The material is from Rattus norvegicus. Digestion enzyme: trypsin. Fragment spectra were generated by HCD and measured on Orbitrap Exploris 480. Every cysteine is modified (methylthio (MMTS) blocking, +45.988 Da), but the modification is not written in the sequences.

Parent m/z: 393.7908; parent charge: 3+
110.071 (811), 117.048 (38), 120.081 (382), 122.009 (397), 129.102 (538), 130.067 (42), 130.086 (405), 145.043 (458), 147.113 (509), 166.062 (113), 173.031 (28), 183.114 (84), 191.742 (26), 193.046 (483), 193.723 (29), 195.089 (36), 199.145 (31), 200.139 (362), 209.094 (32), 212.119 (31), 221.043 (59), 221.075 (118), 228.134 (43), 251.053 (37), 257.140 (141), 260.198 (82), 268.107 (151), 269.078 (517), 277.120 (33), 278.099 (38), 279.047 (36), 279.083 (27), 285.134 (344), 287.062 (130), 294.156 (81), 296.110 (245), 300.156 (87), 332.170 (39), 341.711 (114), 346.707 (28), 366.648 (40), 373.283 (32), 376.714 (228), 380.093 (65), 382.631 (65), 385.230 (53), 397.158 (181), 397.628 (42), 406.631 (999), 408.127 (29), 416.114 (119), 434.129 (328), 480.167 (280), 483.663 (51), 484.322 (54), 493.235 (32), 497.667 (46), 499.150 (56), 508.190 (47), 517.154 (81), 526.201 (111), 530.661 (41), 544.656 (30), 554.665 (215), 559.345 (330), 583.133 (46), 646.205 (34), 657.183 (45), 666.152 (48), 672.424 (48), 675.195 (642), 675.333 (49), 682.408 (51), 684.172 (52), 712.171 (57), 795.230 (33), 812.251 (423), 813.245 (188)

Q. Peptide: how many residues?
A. 9 residues in total.

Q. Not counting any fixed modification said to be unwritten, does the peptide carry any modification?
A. No, nothing to report.

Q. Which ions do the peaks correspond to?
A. {"y1 +K": 147.11, "y2 +C": 296.11, "y3 +T": 397.16, "y4 +E": 526.20, "y5 +C": 675.20, "y6 +H": 812.25, "y6(2+)": 406.63, "y7(2+) +F": 480.17, "y8(2+) +C": 554.67, "b2 +AC": 221.04, "y1-H2O": 129.10, "y1-NH3": 130.09, "y2-H2O": 278.10, "y2-NH3": 279.08, "y4-H2O": 508.19, "y5-H2O": 657.18, "y6-NH3": 795.23, "y6-H2O(2+)": 397.63, "a2": 193.05, "int(TC)": 251.05, "int(FH-CO)": 257.14, "int(CE)": 279.05, "int(FH)": 285.13, "int(HC)": 287.06, "int(CET)": 380.09, "int(CFH)": 434.13, "int(HCET)": 517.15, "int(CFHC)": 583.13, "imm. H": 110.07, "imm. F": 120.08}

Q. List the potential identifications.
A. ACFHCETCK (confidence 0.99)

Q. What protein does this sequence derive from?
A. LIM and SH3 domain protein 1 (Lasp1, Q99MZ8), residues 28 to 36.

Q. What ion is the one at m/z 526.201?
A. Ion: y4. m/z: 526.201. Corresponds to the last 4 residues (ETCK), charge 1+.